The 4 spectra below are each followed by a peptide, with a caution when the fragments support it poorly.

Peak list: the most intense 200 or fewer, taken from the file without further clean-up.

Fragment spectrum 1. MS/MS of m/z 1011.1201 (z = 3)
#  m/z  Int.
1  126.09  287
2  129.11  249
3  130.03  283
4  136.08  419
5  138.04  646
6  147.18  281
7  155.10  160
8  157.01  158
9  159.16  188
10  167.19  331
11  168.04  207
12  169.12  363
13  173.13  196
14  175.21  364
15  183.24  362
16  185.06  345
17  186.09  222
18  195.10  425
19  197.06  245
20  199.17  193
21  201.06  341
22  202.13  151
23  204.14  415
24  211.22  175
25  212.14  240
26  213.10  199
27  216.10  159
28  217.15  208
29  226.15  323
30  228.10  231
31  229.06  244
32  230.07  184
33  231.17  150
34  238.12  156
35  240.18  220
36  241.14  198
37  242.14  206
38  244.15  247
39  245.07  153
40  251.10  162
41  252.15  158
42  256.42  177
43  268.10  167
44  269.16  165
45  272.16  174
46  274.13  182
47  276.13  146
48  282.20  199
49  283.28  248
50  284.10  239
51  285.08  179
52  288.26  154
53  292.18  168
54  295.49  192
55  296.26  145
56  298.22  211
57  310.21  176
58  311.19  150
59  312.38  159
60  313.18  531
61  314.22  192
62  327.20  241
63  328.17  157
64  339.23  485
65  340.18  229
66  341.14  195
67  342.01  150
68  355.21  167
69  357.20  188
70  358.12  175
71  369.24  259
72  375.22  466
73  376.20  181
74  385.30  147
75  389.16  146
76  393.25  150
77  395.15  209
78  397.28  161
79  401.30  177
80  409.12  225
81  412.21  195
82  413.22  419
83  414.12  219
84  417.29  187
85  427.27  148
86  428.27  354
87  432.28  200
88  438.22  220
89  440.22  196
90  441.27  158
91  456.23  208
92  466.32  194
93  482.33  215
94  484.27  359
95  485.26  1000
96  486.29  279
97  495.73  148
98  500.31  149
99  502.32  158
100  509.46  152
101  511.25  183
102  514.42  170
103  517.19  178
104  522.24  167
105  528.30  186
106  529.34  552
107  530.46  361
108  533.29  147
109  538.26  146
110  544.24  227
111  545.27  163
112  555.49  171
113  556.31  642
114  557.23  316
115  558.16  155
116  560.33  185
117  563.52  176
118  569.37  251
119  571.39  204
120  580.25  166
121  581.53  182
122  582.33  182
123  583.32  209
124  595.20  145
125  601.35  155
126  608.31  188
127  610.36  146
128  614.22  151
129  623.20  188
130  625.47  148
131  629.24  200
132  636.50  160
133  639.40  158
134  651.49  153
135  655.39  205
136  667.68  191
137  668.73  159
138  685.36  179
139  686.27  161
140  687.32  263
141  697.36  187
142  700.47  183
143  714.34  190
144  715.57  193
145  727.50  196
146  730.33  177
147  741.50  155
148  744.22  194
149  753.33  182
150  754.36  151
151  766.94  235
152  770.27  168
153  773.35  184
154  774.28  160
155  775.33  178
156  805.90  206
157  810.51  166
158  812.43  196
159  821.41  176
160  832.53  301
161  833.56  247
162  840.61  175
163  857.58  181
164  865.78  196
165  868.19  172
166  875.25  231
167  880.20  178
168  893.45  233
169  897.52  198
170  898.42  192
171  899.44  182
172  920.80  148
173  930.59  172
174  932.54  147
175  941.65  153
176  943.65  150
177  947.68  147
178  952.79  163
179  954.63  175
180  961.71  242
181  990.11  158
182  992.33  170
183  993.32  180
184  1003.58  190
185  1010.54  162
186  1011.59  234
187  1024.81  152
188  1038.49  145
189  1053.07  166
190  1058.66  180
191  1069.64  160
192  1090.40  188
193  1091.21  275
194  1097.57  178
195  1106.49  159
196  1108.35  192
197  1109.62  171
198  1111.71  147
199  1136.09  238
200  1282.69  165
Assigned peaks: no assignments
Call: no reliable match

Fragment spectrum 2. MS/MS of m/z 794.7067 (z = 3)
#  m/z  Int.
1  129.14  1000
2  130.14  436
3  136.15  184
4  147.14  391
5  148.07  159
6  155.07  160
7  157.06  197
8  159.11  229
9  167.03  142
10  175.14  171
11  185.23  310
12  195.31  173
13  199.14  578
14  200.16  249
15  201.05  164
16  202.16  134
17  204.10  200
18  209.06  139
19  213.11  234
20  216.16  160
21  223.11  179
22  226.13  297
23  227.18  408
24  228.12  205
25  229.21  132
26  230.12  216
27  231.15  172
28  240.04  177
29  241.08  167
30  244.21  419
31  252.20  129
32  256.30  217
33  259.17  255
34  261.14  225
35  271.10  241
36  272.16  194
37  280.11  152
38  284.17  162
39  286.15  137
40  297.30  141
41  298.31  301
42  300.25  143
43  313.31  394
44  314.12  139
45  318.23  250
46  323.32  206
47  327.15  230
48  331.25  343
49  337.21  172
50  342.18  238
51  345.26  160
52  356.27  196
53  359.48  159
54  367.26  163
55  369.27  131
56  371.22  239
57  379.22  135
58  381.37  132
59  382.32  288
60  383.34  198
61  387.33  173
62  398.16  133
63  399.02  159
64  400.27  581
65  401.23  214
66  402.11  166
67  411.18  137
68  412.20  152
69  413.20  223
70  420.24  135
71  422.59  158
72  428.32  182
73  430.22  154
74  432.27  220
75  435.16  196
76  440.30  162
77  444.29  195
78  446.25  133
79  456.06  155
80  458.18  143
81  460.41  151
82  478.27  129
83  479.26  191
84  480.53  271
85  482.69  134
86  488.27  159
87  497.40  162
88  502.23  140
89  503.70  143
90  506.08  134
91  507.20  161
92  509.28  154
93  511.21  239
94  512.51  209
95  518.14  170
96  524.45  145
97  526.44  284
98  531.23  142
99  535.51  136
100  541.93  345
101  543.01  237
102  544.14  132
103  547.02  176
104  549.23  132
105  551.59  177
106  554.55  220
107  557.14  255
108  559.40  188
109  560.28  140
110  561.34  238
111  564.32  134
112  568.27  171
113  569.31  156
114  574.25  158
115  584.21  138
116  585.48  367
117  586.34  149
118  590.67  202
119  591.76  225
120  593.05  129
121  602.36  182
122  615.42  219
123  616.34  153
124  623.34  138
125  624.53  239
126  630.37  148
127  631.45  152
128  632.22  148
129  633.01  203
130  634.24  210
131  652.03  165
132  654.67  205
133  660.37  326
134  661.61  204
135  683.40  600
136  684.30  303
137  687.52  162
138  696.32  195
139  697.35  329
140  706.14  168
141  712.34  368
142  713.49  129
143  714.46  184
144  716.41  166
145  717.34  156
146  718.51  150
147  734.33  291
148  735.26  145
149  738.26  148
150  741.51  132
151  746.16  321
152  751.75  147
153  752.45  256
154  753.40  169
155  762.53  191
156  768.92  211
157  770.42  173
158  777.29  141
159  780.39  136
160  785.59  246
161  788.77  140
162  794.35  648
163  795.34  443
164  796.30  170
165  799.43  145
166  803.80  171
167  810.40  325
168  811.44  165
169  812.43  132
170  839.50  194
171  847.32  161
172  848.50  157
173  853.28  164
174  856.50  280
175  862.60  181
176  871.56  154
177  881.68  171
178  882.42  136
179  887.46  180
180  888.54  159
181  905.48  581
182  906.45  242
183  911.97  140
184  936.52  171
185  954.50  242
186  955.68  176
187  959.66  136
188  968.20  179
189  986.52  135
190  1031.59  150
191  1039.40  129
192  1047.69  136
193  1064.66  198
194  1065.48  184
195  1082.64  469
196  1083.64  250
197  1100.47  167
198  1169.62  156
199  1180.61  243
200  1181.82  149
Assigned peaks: 129.14: y1-H2O, 905.48: b9, 400.27: y4-H3PO4, 244.21: b2, 227.18: b2-NH3, 147.14: y1, 712.34: y7-H3PO4, 585.48: y12-H3PO4++, 331.25: y3, 660.37: b6, 810.40: y7, 746.16: b22+++, 226.13: b2-H2O, 856.50: y9-H3PO4, 1180.61: y11, 906.45: b9 isotope, 954.50: y9, 561.34: b5, 615.42: y6-H3PO4, 401.23: y4-H3PO4 isotope, 887.46: b9-H2O, 955.68: y9 isotope, 345.26: b3, 216.16: a2 or y2-H2O, 799.43: y8-H3PO4, 713.49: y7-H3PO4 isotope
Call: DKTESVTSGPLSPEGSPSKS(ph)PSK
ID confidence: highly likely, 95%
Residues whose order the peaks leave open: D1-K2, E4-S5, T7-G9, P10-S12, P13-E14, G15-S16, P17-S20, P21-S22

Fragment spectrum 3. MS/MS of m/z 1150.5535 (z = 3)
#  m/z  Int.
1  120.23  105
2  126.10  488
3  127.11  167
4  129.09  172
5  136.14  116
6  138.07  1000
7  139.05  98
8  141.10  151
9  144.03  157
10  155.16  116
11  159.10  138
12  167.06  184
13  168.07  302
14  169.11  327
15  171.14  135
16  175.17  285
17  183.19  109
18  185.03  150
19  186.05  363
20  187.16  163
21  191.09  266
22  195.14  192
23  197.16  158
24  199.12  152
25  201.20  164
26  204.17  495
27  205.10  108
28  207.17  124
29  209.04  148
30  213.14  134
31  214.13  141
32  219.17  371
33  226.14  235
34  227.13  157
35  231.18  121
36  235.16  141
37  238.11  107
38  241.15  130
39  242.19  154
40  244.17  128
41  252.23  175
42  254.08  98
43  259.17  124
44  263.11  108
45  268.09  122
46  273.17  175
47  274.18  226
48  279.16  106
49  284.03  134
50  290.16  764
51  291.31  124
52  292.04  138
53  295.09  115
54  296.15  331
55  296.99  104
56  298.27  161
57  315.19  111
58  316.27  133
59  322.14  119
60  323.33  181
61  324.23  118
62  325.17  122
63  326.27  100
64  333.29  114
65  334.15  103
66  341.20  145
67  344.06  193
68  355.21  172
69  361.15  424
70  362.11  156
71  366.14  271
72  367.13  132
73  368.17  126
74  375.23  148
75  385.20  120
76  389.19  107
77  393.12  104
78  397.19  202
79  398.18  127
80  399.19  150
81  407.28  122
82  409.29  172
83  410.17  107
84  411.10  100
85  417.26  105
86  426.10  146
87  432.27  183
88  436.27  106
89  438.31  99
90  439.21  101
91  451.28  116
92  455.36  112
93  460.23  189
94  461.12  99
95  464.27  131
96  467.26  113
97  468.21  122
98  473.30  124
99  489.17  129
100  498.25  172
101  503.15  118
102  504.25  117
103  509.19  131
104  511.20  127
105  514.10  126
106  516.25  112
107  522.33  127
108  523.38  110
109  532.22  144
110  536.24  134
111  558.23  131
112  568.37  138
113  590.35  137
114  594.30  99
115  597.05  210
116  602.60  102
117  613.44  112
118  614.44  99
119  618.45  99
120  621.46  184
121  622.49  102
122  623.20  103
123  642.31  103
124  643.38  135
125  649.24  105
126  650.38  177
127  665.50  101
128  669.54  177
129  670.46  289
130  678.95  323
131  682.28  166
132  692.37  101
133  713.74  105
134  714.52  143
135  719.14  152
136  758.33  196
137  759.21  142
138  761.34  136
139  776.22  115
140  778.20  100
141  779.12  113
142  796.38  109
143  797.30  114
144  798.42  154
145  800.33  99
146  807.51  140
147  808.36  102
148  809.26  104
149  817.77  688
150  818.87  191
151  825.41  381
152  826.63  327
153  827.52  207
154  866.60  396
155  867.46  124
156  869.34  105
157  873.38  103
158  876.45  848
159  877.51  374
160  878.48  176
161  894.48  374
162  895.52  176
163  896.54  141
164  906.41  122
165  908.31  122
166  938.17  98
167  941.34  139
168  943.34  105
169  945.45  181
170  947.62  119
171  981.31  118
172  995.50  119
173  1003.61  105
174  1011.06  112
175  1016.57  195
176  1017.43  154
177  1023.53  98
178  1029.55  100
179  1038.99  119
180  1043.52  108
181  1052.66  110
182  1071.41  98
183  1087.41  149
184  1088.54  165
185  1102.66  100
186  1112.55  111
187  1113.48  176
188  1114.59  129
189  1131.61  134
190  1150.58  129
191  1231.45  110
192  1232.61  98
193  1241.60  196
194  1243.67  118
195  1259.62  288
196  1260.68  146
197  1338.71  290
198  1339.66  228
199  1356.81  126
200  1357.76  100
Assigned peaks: 876.45: y7, 290.16: b3, 361.15: b4, 866.60: y16++, 877.51: y7 isotope, 894.48: b9, 219.17: b2, 1338.71: y13-H3PO4, 175.17: y1, 191.09: a2, 1241.60: y12-H3PO4, 1016.57: y19++ or y9-H3PO4, 460.23: b5, 945.45: y8-H3PO4, 650.38: y5, 895.52: b9 isotope, 409.29: y3, 1088.54: b11, 522.33: y4, 322.14: y2, 1043.52: y8
Call: AFAAVPTVHPPENSATQPPTPGPAAS(ph)PEQLSFR
ID confidence: almost certain, 98%
Residues whose order the peaks leave open: A1-F2, P6-H9, E12-Q17, P18-A25, P27-E28

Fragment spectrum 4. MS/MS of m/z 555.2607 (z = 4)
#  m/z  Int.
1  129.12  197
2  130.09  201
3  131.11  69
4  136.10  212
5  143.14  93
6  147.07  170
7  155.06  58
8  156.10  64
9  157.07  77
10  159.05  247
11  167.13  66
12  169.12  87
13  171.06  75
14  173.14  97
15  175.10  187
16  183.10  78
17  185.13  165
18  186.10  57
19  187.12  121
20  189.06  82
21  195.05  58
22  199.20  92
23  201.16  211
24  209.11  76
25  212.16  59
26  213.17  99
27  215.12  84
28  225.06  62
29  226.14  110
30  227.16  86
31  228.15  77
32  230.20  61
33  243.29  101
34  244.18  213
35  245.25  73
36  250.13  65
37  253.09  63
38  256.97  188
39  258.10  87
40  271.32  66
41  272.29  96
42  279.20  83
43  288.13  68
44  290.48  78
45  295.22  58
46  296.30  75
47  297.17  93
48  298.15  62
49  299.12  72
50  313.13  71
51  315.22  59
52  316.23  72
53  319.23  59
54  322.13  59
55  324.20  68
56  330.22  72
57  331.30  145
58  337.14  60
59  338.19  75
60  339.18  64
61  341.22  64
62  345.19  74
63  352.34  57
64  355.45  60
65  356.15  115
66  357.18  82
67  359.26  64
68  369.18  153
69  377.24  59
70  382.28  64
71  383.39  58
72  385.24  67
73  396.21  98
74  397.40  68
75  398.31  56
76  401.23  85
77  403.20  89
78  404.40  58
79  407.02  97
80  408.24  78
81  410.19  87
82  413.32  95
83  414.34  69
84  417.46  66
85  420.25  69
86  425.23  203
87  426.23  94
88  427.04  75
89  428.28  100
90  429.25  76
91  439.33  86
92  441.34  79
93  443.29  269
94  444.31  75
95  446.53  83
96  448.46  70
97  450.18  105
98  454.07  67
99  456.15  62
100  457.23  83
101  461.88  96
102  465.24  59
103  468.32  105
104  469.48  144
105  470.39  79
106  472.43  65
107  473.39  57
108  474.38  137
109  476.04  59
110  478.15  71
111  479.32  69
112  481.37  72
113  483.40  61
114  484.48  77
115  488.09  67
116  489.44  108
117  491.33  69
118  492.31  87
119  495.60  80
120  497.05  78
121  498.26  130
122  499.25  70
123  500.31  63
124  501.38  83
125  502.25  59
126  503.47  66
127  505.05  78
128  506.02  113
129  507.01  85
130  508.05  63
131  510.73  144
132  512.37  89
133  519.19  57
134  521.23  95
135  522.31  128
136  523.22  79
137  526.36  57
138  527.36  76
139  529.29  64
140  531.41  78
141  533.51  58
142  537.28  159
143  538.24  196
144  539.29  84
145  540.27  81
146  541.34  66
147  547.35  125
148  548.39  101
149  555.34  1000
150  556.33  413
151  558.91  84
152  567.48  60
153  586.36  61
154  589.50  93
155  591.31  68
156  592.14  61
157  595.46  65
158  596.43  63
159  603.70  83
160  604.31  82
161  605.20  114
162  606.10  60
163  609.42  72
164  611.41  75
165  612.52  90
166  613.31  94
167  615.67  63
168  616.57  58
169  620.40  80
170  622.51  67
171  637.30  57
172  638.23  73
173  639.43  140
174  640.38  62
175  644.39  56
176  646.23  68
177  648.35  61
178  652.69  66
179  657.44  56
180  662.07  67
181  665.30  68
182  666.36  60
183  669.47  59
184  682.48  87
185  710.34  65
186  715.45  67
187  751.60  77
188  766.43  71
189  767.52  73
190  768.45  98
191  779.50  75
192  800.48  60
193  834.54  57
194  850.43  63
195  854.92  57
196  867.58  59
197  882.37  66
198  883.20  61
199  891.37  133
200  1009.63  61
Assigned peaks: 443.29: b4, 244.18: y2, 147.07: y1, 331.30: y3, 639.43: b6, 468.32: y4, 682.48: y6, 209.11: b2, 444.31: b4 isotope, 338.19: b3-H2O, 779.50: b8-H2O, 710.34: b7, 640.38: b6 isotope
Call: HAFSPVASVESAS(ph)GETLHSPK
ID confidence: more likely than not, 70%
Alternative assignments: HAFSPVASVES(ph)ASGETLHSPK - less likely, 15%; HAFSPVAS(ph)VESASGETLHSPK - less likely, 10%
Same sequence; the site is what is uncertain.

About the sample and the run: Sample origin: Mus musculus. Acquired on Orbitrap Fusion Lumos. The fragment scans are low resolution (about ±0.5 m/z).